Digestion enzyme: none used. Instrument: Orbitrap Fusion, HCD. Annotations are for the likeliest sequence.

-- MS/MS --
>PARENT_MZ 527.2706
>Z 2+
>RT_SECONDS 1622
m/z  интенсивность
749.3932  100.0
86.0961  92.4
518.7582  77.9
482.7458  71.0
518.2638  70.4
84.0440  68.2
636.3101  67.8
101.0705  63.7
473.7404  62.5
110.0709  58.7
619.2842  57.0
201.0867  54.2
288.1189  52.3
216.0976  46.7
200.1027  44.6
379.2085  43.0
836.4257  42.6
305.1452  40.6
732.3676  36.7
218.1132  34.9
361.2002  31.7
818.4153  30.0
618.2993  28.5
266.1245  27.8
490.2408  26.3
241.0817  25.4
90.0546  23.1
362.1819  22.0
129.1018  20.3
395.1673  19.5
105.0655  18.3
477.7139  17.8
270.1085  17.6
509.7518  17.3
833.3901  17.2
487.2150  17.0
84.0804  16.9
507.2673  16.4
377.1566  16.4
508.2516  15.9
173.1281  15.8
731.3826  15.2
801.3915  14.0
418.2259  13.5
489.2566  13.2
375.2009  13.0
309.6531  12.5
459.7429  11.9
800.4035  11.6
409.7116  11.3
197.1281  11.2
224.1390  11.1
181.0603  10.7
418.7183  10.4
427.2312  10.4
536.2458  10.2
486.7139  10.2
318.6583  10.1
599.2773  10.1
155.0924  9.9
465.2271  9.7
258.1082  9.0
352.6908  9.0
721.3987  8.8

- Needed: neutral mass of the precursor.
  1052.527 Da = 2 × (m/z − 1.00728).

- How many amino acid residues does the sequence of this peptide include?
  Its length is 9 residues.

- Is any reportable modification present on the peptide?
  Modifications to report: none.

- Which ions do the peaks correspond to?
  y1	90.0546
y2	218.1132
y3	305.1452
y4	418.2259
b3	379.2085
b4	507.2673
b5	636.3101
b5^2	318.6583
b6	749.3932
b6^2	375.2009
b7	836.4257
b7^2	418.7183
b8^2	482.7458
y2-H2O	200.1027
y2-NH3	201.0867
y3-NH3	288.1189
b2-H2O	224.1390
b3-H2O	361.2002
b3-NH3	362.1819
b4-H2O	489.2566
b4-NH3	490.2408
b5-H2O	618.2993
b5-NH3	619.2842
b5-H2O^2	309.6531
b6-H2O	731.3826
b6-NH3	732.3676
b7-H2O	818.4153
b7-H2O^2	409.7116
b8-H2O^2	473.7404
a1	101.0705
a6	721.3987
p-H2O^2	518.2638
p-NH3^2	518.7582
int SQ	216.0976
int QE	258.1082
int HQ	266.1245
int HQE-H2O	377.1566
int HQE	395.1673
int LHQE	508.2516
Imm-E-H2O	84.0440
Imm-L/I	86.0961
Imm-H	110.0709

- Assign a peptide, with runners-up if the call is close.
  QLHQEISQA (0.99)

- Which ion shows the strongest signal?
  At m/z 749.3932 the ion is b6, which denotes the first 6 residues (QLHQEI), charge 1+.

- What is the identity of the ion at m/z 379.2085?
  m/z 379.2085 is due to b3, that is, the first 3 residues (QLH), charge 1+.